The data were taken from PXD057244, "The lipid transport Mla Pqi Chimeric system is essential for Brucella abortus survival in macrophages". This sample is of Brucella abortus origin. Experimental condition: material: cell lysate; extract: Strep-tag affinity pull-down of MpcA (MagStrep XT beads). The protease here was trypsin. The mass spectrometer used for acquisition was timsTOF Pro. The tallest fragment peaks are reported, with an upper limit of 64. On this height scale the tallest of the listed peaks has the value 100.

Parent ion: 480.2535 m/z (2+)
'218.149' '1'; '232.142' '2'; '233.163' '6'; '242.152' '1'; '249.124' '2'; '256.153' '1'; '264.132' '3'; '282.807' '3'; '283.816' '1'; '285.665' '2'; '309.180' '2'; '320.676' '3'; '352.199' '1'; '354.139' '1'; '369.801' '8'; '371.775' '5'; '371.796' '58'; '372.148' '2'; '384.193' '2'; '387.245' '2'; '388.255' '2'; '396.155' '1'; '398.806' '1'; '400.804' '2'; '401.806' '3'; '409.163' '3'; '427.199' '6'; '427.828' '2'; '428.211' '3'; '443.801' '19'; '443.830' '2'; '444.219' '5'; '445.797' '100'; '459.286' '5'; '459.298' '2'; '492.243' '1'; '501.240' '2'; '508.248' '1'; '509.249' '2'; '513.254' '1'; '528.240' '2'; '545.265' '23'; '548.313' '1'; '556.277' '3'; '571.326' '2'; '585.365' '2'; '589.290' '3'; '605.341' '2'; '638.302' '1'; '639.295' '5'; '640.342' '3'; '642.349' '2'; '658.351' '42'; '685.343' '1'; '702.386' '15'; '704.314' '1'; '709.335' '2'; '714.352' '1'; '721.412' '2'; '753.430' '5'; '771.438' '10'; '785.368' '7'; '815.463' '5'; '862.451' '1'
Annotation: 232.14 = y2, 444.22 = y4, 545.27 = y5, 658.35 = y6, 771.44 = y7, 427.20 = y4-NH3, 528.24 = y5-NH3, 264.13 = y5-H2O^2, 640.34 = y6-H2O, 320.68 = y6-H2O^2, 753.43 = y7-H2O
Proposed peptide: GMILTPDGR - 99%
Theoretical neutral mass: 958.4906 Da; Share of listed intensity explained: 25%; Bond coverage: 5 of 8; Protein match: Porphobilinogen deaminase (hemC, Q57B08); Residues: 268-276; Observed mass: 958.492 Da; Order taken from the database: G1-M2, P6-D7, G8-R9